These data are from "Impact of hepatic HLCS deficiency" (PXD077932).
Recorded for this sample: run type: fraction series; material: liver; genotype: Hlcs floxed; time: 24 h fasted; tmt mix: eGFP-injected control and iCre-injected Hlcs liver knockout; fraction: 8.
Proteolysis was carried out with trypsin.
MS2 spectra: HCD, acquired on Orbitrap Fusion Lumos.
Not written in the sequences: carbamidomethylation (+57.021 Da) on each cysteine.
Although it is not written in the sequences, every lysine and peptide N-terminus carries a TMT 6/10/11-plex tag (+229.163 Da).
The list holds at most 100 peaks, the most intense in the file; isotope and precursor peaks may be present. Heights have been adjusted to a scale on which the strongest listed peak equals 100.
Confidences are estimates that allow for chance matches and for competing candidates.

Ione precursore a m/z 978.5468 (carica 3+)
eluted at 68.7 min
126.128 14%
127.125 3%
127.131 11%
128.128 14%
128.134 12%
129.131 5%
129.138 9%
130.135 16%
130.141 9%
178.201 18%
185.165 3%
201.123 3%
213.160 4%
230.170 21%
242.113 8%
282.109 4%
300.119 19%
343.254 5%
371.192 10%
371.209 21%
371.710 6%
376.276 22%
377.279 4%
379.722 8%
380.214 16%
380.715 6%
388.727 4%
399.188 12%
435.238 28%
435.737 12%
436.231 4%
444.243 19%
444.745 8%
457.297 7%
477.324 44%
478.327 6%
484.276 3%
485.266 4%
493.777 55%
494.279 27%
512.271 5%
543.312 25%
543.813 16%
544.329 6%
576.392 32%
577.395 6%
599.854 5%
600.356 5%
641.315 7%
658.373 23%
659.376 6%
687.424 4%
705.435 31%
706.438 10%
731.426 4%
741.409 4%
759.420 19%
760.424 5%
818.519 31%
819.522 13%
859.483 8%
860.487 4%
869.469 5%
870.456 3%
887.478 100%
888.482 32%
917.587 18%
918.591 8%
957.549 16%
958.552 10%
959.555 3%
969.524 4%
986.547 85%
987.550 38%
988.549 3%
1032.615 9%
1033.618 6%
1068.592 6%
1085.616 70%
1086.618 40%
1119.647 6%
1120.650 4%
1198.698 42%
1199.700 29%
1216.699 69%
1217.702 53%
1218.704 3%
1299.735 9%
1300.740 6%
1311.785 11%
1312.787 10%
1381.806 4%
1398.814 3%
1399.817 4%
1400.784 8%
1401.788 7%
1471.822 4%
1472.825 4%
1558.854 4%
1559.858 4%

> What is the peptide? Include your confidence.
LNSNTQVVLLSATM(ox)PSDVLEVTK, probability 99%

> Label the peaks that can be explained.
376.276 y1
477.324 y2
576.392 y3
705.435 y4
818.519 y5
917.587 y6
1032.615 y7
1119.647 y8
1216.699 y9
343.254 b1
457.297 b2
544.329 b3
658.373 b4
759.420 b5
887.478 b6
986.547 b7
1085.616 b8
1198.698 b9
1311.785 b10
1398.814 b11
687.424 y4-H2O
599.854 y9-H2O++
1299.735 y10-CH4SO
1400.784 y11-CH4SO
1471.822 y12-CH4SO
1558.854 y13-CH4SO
741.409 b5-H2O
869.469 b6-H2O
870.456 b6-NH3
969.524 b7-NH3
1068.592 b8-NH3
731.426 a5
859.483 a6
958.552 a7
185.165 int VL-CO
201.123 int LS
213.160 int VL
282.109 int PSD-H2O
300.119 int PSD
399.188 int PSDV
512.271 int PSDVL
641.315 int PSDVLE
230.170 whole tag
126.128 reporter ion
127.125 reporter ion
127.131 reporter ion
128.128 reporter ion
128.134 reporter ion
129.131 reporter ion
129.138 reporter ion
130.135 reporter ion
130.141 reporter ion
377.279 y1 M+1
478.327 y2 M+1
577.395 y3 M+1
600.356 y9-H2O++ M+1
659.376 b4 M+1
706.438 y4 M+1
760.424 b5 M+1
819.522 y5 M+1
860.487 a6 M+1
888.482 b6 M+1
918.591 y6 M+1
959.555 a7 M+1
987.550 b7 M+1
988.549 b7 M+2
1033.618 y7 M+1
1086.618 b8 M+1
1120.650 y8 M+1
1199.700 b9 M+1
1217.702 y9 M+1
1218.704 y9 M+2
1300.740 y10-CH4SO M+1
1312.787 b10 M+1
1399.817 b11 M+1
1401.788 y11-CH4SO M+1
1472.825 y12-CH4SO M+1
1559.858 y13-CH4SO M+1

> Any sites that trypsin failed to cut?
It has none.

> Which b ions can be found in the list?
b1, b2, b3, b4, b5, b6, b7, b8, b9, b10 and b11.

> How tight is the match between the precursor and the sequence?
The error is -0.4 ppm relative to the theoretical m/z of 978.5472.

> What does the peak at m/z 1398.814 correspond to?
The peak at m/z 1398.814 comes from b11, that is, the first 11 residues (LNSNTQVVLLS), charge 1+.